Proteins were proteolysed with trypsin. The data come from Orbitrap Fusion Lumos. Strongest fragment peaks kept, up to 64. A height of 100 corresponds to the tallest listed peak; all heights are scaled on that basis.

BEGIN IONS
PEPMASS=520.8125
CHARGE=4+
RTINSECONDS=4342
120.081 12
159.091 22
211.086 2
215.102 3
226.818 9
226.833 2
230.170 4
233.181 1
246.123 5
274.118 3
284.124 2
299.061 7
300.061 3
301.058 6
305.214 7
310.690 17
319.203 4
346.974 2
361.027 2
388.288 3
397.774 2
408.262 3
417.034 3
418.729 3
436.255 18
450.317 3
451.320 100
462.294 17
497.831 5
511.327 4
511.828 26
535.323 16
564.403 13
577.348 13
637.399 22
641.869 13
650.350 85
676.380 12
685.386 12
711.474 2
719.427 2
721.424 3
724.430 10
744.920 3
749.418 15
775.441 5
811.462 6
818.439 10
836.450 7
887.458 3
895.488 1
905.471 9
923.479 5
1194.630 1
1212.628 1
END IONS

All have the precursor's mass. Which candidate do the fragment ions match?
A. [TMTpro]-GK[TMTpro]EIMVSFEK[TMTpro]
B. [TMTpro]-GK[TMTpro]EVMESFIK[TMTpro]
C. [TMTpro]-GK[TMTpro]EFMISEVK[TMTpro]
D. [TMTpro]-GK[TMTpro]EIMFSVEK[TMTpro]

B, namely [TMTpro]-GK[TMTpro]EVMESFIK[TMTpro].

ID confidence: very high
Assigned peaks: 120.081 is imm(F); 305.214 is cleaved tag; 397.774 is b2^2+; 451.320 is y1; 462.294 is b3^2+; 511.828 is b4^2+; 564.403 is y2; 577.348 is b5^2+; 641.869 is b6^2+; 676.380 is b7-H2O^2+; 685.386 is b7^2+; 711.474 is y3
Likely also present: [TMTpro]-MVDVSSWK[TMTpro] (3+), giving 535.323 is b2; 637.399 is y2; 650.350 is b3; 724.430 is y3; 749.418 is b4; 811.462 is y4; 836.450 is b5; 923.479 is b6